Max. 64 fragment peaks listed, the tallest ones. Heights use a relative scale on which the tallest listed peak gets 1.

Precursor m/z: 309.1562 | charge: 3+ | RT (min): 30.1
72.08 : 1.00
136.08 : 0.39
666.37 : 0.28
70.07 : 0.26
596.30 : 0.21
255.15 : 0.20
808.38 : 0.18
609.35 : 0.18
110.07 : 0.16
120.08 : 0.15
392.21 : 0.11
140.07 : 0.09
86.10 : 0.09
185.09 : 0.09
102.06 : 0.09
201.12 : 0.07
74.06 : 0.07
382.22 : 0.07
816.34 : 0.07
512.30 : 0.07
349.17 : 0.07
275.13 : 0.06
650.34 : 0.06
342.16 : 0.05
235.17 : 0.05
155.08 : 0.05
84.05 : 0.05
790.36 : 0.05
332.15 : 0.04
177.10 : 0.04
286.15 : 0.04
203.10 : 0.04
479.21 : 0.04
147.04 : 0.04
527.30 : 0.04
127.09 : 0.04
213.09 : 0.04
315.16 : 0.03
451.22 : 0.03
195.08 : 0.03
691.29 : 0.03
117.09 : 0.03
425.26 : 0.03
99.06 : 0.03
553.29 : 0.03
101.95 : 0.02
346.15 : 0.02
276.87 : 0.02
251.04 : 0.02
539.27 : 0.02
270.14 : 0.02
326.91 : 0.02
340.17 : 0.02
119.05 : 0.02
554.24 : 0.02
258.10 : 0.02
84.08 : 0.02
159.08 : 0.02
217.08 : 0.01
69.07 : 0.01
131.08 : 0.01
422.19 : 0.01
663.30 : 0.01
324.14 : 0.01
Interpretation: VETGFHHV, probability 99%
Theoretical neutral mass: 924.4454 Da | Mass error: +1.5 ppm | Share of listed intensity explained: 51% | Backbone bonds with an ion: 6 of 7 | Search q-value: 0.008 | Measured neutral mass: 924.447 Da | Order taken from the database: V1-E2
Marked peaks: V immonium (72.08); T immonium (74.06); E-H2O immonium (84.05); E immonium (102.06); H immonium (110.07); F immonium (120.08); internal-TG-CO (131.08); internal-TG (159.08); a2+ (201.12); y2+ (255.15); y4++ (270.14); internal-HH (275.13); y6-H2O++ (340.17); internal-GFH (342.16); y6++ (349.17); y3+ (392.21); internal-FHH (422.19); internal-GFHH (479.21); y4+ (539.27); y5+ (596.30); b7-H2O+ (790.36); b7+ (808.38)

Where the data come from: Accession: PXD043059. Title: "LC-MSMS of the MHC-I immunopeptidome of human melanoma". Organism: Homo sapiens. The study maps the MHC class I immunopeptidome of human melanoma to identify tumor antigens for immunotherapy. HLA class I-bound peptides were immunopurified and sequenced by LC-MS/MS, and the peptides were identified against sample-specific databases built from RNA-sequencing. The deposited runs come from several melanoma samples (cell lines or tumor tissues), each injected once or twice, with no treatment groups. Sample conditions: extract: MHC class I immunoprecipitated peptides. Prep note: protease digestion skipped. Data were collected on orbitrap.